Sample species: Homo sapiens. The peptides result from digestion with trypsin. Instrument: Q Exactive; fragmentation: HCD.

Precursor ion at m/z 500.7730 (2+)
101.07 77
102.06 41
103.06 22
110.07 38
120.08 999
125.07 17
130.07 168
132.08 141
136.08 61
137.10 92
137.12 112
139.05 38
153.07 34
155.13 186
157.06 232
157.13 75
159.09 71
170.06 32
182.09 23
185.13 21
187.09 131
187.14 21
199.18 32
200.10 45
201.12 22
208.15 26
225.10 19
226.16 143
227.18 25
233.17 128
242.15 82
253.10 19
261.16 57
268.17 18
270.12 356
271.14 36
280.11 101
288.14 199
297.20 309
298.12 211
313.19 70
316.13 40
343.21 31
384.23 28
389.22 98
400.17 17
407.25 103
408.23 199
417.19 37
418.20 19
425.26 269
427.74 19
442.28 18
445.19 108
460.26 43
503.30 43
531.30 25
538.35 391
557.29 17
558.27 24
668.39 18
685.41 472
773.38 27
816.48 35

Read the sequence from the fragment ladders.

Precursor (2+) at m/z 500.7730: neutral mass 999.531 Da.

Reading from the C-terminal end, the y series starts at water plus a proton (19.018):
y1 155.13: +136.11 = K(+8.01)
y2 226.16: +71.03 = A
y3 297.20: +71.04 = A
y4 425.26: +128.06 = Q
y5 538.35: +113.09 = L/I
y6 685.41: +147.06 = F
Subtract the last y ion from the whole peptide (MH+): 315.13 = a gap that may be E + W (this step gives no order)

These steps get as far as [gap 315.13]FLQAAK(+8.01), leaving the gaps open. L is written for L/I.

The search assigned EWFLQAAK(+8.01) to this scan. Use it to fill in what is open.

EW accounts for the 315.13 gap (calc. 315.122).
Whole peptide: calculated 999.527 Da, measured 999.531.

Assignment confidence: 99%
Peak identities: 155.13 y1 +K(+8.01); 226.16 y2 +A; 297.20 y3 +A; 425.26 y4 +Q; 538.35 y5 +L; 685.41 y6 +F; 343.21 y6^2+; 316.13 b2 +EW; 137.12 y1-18; 208.15 y2-18; 407.25 y4-18; 408.23 y4-17; 261.16 y5-17^2+; 668.39 y6-17; 427.74 y7-17^2+; 298.12 b2-18; 445.19 b3-18; 558.27 b4-18; 102.06 a1; 288.14 a2; 200.10 int QA; 242.15 int LQ; 271.14 int QAA; 313.19 int LQA; 384.23 int LQAA; 389.22 int FLQ; 460.26 int FLQA; 101.07 imm Q; 120.08 imm F; 159.09 imm W